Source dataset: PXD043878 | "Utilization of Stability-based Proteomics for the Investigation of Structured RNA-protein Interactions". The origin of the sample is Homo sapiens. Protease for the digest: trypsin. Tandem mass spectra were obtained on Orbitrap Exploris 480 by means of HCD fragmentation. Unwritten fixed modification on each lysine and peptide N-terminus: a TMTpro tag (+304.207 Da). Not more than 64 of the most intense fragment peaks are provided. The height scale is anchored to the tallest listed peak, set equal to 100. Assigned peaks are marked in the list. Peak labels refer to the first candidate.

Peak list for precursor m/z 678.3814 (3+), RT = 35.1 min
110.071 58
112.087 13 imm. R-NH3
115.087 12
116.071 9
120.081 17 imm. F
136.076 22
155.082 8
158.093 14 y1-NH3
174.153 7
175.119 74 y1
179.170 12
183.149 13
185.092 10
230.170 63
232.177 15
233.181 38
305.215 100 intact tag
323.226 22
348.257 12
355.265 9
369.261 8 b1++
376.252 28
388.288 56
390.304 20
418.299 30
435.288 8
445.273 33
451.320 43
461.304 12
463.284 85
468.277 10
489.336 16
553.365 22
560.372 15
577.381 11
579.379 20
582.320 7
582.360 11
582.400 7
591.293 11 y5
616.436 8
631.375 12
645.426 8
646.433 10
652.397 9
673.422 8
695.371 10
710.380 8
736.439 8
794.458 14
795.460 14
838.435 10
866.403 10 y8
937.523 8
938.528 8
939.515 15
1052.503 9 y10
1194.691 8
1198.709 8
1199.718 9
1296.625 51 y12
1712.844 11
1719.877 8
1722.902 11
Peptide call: KPFSVSSTPTMSR
P(correct): 0.90
Other candidates: none
Mods: only the fixed ones; Theoretical neutral mass: 2032.1272 Da; Precursor error: -2.4 ppm; Source protein: TATA element modulatory factor (TMF1, P82094); Organism: Homo sapiens; Observed mass: 2032.122 Da; Order taken from the database: P2-F3, S4-V5, S6-T8, P9-S12